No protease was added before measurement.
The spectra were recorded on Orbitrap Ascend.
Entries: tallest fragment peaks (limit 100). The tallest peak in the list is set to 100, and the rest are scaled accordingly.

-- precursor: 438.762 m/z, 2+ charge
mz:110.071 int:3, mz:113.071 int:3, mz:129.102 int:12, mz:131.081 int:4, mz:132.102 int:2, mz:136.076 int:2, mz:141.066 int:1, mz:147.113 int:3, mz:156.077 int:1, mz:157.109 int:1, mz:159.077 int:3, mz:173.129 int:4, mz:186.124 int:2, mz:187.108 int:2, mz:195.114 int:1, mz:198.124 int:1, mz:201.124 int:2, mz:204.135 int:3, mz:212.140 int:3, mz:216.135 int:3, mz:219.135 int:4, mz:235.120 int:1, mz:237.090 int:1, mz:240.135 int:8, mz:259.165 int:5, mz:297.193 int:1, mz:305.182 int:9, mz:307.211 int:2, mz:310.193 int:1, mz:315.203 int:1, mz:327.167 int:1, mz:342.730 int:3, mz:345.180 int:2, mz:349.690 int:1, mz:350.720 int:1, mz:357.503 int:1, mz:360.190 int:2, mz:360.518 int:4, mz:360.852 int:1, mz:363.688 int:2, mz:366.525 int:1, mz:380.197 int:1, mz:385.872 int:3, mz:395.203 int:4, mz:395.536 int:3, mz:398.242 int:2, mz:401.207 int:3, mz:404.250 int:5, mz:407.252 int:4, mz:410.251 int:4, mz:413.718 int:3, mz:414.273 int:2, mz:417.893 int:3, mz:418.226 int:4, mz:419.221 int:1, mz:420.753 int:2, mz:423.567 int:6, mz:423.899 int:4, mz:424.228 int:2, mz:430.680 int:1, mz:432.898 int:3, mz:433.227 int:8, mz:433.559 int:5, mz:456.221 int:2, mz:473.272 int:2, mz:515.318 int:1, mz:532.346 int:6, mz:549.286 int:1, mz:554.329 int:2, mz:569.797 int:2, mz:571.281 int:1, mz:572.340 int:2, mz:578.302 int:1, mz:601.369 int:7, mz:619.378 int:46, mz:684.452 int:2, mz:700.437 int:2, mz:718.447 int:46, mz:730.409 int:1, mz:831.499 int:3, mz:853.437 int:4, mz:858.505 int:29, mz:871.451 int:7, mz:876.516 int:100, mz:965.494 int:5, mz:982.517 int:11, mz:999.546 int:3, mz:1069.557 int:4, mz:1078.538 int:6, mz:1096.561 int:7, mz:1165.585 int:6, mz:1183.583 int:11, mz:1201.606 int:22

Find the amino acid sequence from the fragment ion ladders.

Precursor record: m/z 438.762 | charge 2+ | neutral mass 875.509 Da.

Reading the y ions from the C-terminus, with water plus a proton (19.018) as the start:
y1 147.113: +128.095 = K
y2 204.135: +57.022 = G
y3 305.182: +101.047 = T
y4 404.250: +99.068 = V
y5 532.346: +128.096 = K
y6 619.378: +87.032 = S
y7 718.447: +99.069 = V
Mass difference, last y ion to MH+: 158.07 = a gap, perhaps A + S, or G + T

The b ladder begins at 1.007 (a proton) and is read from the N-terminus:
b2 159.077: +158.070 = a gap, perhaps A + S, or G + T
b4 345.180: +186.103 = a gap, perhaps S + V
b5 473.272: +128.092 = K
b6 572.340: +99.068 = V
b8 730.409: +158.069 = a gap, perhaps A + S, or G + T
Beyond the last b ion, up to the whole peptide (MH+, less water): 128.10 = K

Partial sequence: [158.070 Da]VSKVTGK.

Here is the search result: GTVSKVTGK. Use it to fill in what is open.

158.070: GT, 158.069 by calculation
The peptide's calculated mass is 875.508 Da.

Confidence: confident, 99%
What each peak is: 129.102 -> y(1)-H2O, 131.081 -> a(2), 141.066 -> b(2)-H2O, 147.113 -> y(1), 159.077 -> b(2), 186.124 -> y(2)-H2O, 187.108 -> y(2)-NH3, 204.135 -> y(2), 240.135 -> b(3)-H2O, 297.193 -> internal VSK-H2O, 305.182 -> y(3), 310.193 -> y(6)++, 315.203 -> internal VSK, 327.167 -> b(4)-H2O, 345.180 -> b(4), 350.720 -> y(7)-H2O++, 404.250 -> y(4), 410.251 -> y(8)++, 414.273 -> internal VSKV, 473.272 -> b(5), 515.318 -> y(5)-NH3, 532.346 -> y(5), 554.329 -> b(6)-H2O, 572.340 -> b(6), 601.369 -> y(6)-H2O, 619.378 -> y(6), 700.437 -> y(7)-H2O, 718.447 -> y(7), 730.409 -> b(8), 876.516 -> prec